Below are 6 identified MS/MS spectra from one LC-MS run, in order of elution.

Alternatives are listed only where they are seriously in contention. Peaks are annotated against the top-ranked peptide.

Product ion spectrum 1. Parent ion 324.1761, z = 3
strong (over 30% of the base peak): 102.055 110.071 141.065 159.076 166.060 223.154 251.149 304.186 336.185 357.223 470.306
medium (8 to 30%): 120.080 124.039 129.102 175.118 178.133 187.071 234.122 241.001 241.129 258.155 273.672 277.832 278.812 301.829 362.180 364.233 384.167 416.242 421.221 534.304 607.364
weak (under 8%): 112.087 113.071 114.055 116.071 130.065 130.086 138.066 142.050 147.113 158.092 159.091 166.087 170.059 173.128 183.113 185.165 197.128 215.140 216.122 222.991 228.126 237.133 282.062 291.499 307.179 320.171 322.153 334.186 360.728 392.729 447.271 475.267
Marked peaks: 175.118 y1; 322.153 y2; 421.221 y3; 534.304 y4; 336.185 y5(2+); 392.729 y6(2+); 187.071 b2; 158.092 y1-17; 258.155 y2-64; 357.223 y3-64; 470.306 y4-64; 607.364 y5-64; 304.186 y5-64(2+); 360.728 y6-64(2+); 159.076 a2; 364.233 int. LHI; 102.055 immonium E; 110.071 immonium H; 112.087 immonium R-17
Best match: GELHIVM[Oxidation]R, probability 99%
Share of listed intensity explained: 52% | Observed mass: 969.506 Da | Residues the ladder does not order: G1-E2

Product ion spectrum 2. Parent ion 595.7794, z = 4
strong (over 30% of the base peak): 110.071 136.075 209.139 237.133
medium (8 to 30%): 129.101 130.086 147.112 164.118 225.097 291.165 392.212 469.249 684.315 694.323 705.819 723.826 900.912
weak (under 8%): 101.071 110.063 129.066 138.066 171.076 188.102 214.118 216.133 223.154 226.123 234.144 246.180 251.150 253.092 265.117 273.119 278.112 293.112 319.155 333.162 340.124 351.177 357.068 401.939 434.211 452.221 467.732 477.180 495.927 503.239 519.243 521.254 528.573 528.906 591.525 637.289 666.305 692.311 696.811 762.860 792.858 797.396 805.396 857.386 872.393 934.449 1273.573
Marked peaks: 147.112 y1; 234.144 y2; 291.165 y3; 392.212 y4; 521.254 y5; 684.315 y6; 797.396 y7; 934.449 y8; 467.732 y8(2+); 1273.573 y11; 637.289 y11(2+); 705.819 y12(2+); 900.912 y16(2+); 237.133 b2; 351.177 b3; 452.221 b4; 319.155 b6(2+); 694.323 b7; 857.386 b8; 666.305 b12(2+); 723.826 b13(2+); 528.573 b14(3+); 129.101 y1-18; 130.086 y1-17; 216.133 y2-18; 503.239 y5-18; 696.811 y12-18(2+); 333.162 b3-18; 434.211 b4-18; 209.139 a2; 591.525 precursor-17(4+); 214.118 int. VN; 223.154 int. LH-28; 225.097 int. HS; 251.150 int. LH; 253.092 int. HD; 265.117 int. YE-28; 278.112 int. GGY; 293.112 int. YE; 340.124 int. SHD; 477.180 int. HSHD; 101.071 immonium Q; 110.071 immonium H; 136.075 immonium Y; 528.906 b14(3+) iso1
Best match: HVNTQGGYLHSHDHLYETGSK, probability 99%
Share of listed intensity explained: 85% | Observed mass: 2379.088 Da | Residues the ladder does not order: H1-V2, S11-H12

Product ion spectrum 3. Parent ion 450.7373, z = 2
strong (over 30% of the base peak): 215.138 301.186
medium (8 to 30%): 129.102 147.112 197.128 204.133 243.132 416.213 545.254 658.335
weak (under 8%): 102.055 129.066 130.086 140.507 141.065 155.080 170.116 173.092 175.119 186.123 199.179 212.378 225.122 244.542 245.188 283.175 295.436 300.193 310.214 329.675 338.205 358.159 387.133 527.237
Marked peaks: 147.112 y1; 204.133 y2; 301.186 y3; 416.213 y4; 545.254 y5; 658.335 y6; 329.675 y6(2+); 243.132 b2; 129.102 y1-18; 130.086 y1-17; 186.123 y2-18; 283.175 y3-18; 527.237 y5-18; 225.122 b2-18; 338.205 b3-18; 102.055 a1; 215.138 a2; 155.080 int. PG; 358.159 int. IED
Best match: ELIEDPGK, probability 99%
Share of listed intensity explained: 84% | Observed mass: 899.460 Da | Residues the ladder does not order: E1-L2

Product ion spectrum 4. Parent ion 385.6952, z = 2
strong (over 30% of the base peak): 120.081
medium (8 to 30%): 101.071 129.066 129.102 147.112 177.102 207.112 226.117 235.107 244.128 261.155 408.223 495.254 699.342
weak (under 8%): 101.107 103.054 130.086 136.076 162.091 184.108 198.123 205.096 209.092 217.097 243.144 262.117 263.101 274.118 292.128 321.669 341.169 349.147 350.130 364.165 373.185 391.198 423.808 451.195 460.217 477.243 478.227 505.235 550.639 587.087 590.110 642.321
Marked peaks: 147.112 y1; 261.155 y2; 408.223 y3; 495.254 y4; 642.321 y5; 699.342 y6; 129.066 b2; 129.102 y1-18; 130.086 y1-17; 243.144 y2-18; 244.128 y2-17; 391.198 y3-17; 477.243 y4-18; 478.227 y4-17; 341.169 y6-18(2+); 101.071 a2; 177.102 int. GF-28; 205.096 int. GF; 207.112 int. FS-28; 217.097 int. FS-18; 235.107 int. FS; 262.117 int. FN; 274.118 int. GFS-18; 292.128 int. GFS; 349.147 int. SFN; 101.107 immonium K; 120.081 immonium F
Best match: AGFSFNK, probability 99%
Share of listed intensity explained: 88% | Observed mass: 769.376 Da | Residues the ladder does not order: none

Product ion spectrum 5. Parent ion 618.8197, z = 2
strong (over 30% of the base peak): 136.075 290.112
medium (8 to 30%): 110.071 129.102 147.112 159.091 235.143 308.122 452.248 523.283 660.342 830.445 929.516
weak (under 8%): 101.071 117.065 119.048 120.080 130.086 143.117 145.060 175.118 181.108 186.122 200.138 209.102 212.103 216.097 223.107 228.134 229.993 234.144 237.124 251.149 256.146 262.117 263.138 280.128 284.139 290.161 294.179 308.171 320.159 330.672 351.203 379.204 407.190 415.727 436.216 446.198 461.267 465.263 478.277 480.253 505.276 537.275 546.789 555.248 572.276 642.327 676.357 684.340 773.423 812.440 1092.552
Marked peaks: 147.112 y1; 294.179 y2; 351.203 y3; 452.248 y4; 523.283 y5; 660.342 y6; 330.672 y6(2+); 773.423 y7; 830.445 y8; 415.727 y8(2+); 929.516 y9; 465.263 y9(2+); 546.789 y10(2+); 145.060 b2; 308.122 b3; 407.190 b4; 129.102 y1-18; 130.086 y1-17; 505.276 y5-18; 642.327 y6-18; 812.440 y8-18; 290.112 b3-18; 446.198 b5-18; 117.065 a2; 280.128 a3; 181.108 int. HA-28; 209.102 int. HA; 235.143 int. YV-28; 251.149 int. IH; 263.138 int. YV; 308.171 int. GIH; 320.159 int. YVG; 379.204 int. GIHA; 110.071 immonium H; 120.080 immonium F; 136.075 immonium Y
Best match: GSYVGIHATGFK, probability 99%
Share of listed intensity explained: 84% | Observed mass: 1235.625 Da | Residues the ladder does not order: G1-S2

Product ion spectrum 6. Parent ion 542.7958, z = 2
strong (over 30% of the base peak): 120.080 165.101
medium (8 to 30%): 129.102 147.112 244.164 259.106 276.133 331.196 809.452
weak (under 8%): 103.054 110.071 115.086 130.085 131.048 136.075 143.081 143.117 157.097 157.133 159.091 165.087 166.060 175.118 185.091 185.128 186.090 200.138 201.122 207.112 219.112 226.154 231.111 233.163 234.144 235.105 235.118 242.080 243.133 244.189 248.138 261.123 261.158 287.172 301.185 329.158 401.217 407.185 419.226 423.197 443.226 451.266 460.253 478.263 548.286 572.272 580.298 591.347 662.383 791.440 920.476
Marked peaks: 147.112 y1; 244.164 y2; 331.196 y3; 478.263 y4; 591.347 y5; 662.383 y6; 809.452 y7; 276.133 b2; 423.197 b3; 129.102 y1-18; 130.085 y1-17; 226.154 y2-18; 460.253 y4-18; 287.172 y5-18(2+); 791.440 y7-18; 259.106 b2-17; 248.138 a2; 157.097 int. SP-28; 157.133 int. AL-28; 185.091 int. SP; 185.128 int. AL; 207.112 int. FS-28; 219.112 int. FA; 233.163 int. LF-28; 235.105 int. FS; 261.158 int. LF; 419.226 int. ALFS; 120.080 immonium F
Best match: FQFALFSPK, probability 99%
Share of listed intensity explained: 74% | Observed mass: 1083.577 Da | Residues the ladder does not order: F1-Q2

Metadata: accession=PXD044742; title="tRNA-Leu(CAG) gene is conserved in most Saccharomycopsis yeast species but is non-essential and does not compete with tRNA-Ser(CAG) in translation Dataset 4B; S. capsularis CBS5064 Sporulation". The sample is from Saccharomycopsis capsularis. The study asks whether the conserved tRNA-Leu(CAG) gene of Saccharomycopsis yeasts causes CUG codons to be read as leucine as well as serine, particularly in meiosis and sporulation genes. This dataset holds shotgun proteomics of sporulating Saccharomycopsis capsularis strain CBS 5064 cultures, searched for CUG-site amino acid identity. Sample details: strain: CBS 5064; material: cells; treatment: sporulation conditions; medium: YM agar; time: 24 days at 25 °C. Proteolysis was carried out with trypsin. Mass spectrometer Q Exactive, fragmentation HCD.